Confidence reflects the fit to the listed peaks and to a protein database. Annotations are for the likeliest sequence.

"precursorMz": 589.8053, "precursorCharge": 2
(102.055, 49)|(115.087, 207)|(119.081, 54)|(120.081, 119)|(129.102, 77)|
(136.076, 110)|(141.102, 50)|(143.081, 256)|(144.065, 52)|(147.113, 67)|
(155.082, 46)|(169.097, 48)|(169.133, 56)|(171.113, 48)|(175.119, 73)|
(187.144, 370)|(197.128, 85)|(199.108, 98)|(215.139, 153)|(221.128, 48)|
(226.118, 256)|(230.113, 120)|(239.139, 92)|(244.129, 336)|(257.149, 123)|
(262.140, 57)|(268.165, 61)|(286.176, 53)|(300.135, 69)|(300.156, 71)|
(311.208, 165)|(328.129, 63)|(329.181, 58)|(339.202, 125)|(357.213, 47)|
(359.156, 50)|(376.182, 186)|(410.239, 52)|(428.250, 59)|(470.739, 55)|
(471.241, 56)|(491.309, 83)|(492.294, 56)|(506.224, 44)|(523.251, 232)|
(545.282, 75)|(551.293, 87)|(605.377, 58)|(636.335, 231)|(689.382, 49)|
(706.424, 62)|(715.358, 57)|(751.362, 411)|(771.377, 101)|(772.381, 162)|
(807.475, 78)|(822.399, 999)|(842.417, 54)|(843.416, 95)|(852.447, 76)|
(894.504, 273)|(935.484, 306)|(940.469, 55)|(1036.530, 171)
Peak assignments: 115.09 -> a_2, 120.08 -> F immonium, 129.10 -> y_1-18, 143.08 -> b_2, 147.11 -> y_1, 187.14 -> int TL-28, 197.13 -> int TL-18, 215.14 -> int TL, 226.12 -> b_3-18, 244.13 -> b_3, 262.14 -> y_2, 268.17 -> int ATL-18, 286.18 -> int ATL, 300.16 -> int LAD, 339.20 -> b_4-18, 357.21 -> b_4, 359.16 -> y_3-17, 376.18 -> y_3, 410.24 -> b_5-18, 428.25 -> b_5, 506.22 -> y_4-17, 523.25 -> y_4, 545.28 -> y_10-18^2, 636.34 -> y_5, 751.36 -> y_6, 822.40 -> y_7, 935.48 -> y_8, 1036.53 -> y_9
Hits:
* AATLADIFNDK, secure
Modifications: none
Formula: C52H83N13O18
Calculated monoisotopic mass: 1177.5979 Da
Precursor error: -1.6 ppm
Share of listed intensity explained: 64%
Protein's organism: Streptomyces albidoflavus
Residues whose order the peaks leave open: none

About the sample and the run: Digestion protease: trypsin. Instrument = Orbitrap Exploris 480; fragmentation = HCD.